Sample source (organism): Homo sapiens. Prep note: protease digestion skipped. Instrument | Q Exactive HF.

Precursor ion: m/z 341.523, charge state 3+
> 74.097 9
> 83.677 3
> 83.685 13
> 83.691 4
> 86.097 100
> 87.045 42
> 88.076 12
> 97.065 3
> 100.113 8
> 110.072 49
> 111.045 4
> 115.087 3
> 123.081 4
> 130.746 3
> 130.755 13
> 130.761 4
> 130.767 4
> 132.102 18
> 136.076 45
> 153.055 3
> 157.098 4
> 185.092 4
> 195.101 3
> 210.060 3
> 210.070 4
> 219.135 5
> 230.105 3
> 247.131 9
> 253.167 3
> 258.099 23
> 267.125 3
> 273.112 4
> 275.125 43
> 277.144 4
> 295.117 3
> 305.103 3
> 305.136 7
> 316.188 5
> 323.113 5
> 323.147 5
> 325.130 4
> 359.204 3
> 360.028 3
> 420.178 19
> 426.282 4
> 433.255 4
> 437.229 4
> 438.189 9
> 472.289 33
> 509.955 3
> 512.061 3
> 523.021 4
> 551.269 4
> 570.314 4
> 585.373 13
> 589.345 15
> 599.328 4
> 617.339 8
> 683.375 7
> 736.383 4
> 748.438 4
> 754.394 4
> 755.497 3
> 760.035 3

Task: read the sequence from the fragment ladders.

A precursor at m/z 341.523 with charge 3+ means a neutral mass of 1021.547 Da.

y ladder (C-terminus first), start = water + proton (19.018):
y1 132.102: +113.084 = L/I
y2 219.135: +87.033 = S
y3 316.188: +97.053 = P
y4 472.289: +156.101 = R
y5 585.373: +113.084 = L/I
y6 748.438: +163.065 = Y
Final y -> MH+: 274.12 = maybe H + H

b series, reading in from the N-terminus, initial value a proton (1.007):
b2 275.125: +274.118 = maybe H + H
b3 438.189: +163.064 = Y
b4 551.269: +113.080 = L/I

These singly charged ions give only part of the sequence: (274.118 Da)YLRPSL. Mass does not tell L from I, so L stands for either.

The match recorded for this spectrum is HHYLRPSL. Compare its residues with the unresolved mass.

274.118 Da is HH, whose residues add up to 274.118.
Its calculated mass is 1021.546 Da, and the precursor gives 1021.547.

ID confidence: confident
Interpreted peaks: 86.10 [immonium L/I], 110.07 [immonium H], 132.10 [y1], 136.08 [immonium Y], 157.10 [internal-PS-28], 185.09 [internal-PS], 219.14 [y2], 247.13 [a2], 275.13 [b2], 316.19 [y3], 420.18 [b3-18], 433.26 [internal-YLR], 437.23 [b7-18^2], 438.19 [b3], 472.29 [y4], 551.27 [b4], 570.31 [internal-HYLR], 585.37 [y5], 748.44 [y6]